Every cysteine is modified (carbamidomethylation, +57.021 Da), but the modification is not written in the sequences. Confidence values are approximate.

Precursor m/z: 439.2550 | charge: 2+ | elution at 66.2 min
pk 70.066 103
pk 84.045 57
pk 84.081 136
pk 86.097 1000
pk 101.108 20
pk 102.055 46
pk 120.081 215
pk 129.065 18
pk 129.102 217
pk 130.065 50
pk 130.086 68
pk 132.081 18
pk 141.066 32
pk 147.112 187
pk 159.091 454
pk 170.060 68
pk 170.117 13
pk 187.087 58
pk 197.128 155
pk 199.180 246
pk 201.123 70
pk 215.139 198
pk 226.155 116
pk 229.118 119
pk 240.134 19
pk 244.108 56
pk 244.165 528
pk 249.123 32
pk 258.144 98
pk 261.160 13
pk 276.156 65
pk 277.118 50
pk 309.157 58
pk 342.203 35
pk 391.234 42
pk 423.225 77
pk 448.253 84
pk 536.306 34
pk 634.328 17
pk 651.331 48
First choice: LIDLFEK, probability 80%; IIDIFEK, probability 20%
Neutral mass: 876.495 Da
Labelled peaks for the leading candidate: 84.05 -> imm E-H2O, 84.08 -> imm K-NH3, 86.10 -> imm L/I, 101.11 -> imm K, 102.06 -> imm E, 120.08 -> imm F, 129.10 -> y1-H2O, 130.09 -> y1-NH3, 147.11 -> y1, 199.18 -> a2, 201.12 -> internal-ID-CO, 229.12 -> internal-ID, 249.12 -> internal-FE-CO, 258.14 -> y2-H2O, 261.16 -> internal-LF, 276.16 -> y2, 277.12 -> internal-FE, 342.20 -> b3, 423.23 -> y3, 536.31 -> y4, 651.33 -> y5

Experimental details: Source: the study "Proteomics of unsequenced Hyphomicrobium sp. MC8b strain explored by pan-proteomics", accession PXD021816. Derived from Hyphomicrobium sp. MC8b. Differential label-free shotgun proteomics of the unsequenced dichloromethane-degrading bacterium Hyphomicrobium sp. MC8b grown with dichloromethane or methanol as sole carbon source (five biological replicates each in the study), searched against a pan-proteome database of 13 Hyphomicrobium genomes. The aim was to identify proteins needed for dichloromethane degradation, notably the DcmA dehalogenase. The proteins had been digested by trypsin. Spectrometer: Q Exactive HF.